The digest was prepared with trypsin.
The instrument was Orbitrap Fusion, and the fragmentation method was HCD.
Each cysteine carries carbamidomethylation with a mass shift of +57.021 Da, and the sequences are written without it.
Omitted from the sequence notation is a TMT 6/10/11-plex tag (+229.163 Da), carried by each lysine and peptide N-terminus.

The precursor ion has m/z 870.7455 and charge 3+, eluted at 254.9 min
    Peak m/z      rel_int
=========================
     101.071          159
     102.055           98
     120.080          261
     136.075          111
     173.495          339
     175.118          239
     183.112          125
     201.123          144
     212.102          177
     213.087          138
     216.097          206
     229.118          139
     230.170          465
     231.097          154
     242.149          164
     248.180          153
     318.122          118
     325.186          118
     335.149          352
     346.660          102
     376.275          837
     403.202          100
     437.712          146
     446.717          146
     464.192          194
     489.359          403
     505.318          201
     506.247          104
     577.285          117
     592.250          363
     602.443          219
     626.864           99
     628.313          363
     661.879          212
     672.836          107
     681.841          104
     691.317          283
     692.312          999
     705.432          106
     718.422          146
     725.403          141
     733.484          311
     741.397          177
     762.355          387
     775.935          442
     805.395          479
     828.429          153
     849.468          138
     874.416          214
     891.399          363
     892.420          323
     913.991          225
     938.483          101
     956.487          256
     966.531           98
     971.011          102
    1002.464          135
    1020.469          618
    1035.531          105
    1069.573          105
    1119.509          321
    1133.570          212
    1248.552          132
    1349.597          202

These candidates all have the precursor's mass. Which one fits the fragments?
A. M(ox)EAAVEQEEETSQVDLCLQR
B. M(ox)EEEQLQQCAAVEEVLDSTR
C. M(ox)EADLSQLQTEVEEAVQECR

M(ox)EADLSQLQTEVEEAVQECR, listed as C.

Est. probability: 0.99
Ions assigned: 692.312 = b4, 805.395 = b5, 230.170 = whole tag, 762.355 = y6, 628.313 = b4-CH4SO, 891.399 = y7, 592.250 = y4, 335.149 = y2, 892.420 = b6, 1119.509 = y9, 691.317 = y5, 956.487 = b7-CH4SO, 175.118 = y1, 874.416 = b6-H2O, 1133.570 = b8, 216.097 = SQ internal, 1349.597 = y11, 464.192 = y3, 741.397 = b5-CH4SO, 242.149 = QL internal, 101.071 = imm Q, 231.097 = TE internal, 828.429 = b6-CH4SO, 201.123 = LS internal, 229.118 = DL internal, 213.087 = TE-H2O internal, 1248.552 = y10, 183.112 = LS-H2O internal, 318.122 = y2-NH3, 577.285 = b3, 1069.573 = b8-CH4SO, 506.247 = b2, 102.055 = imm E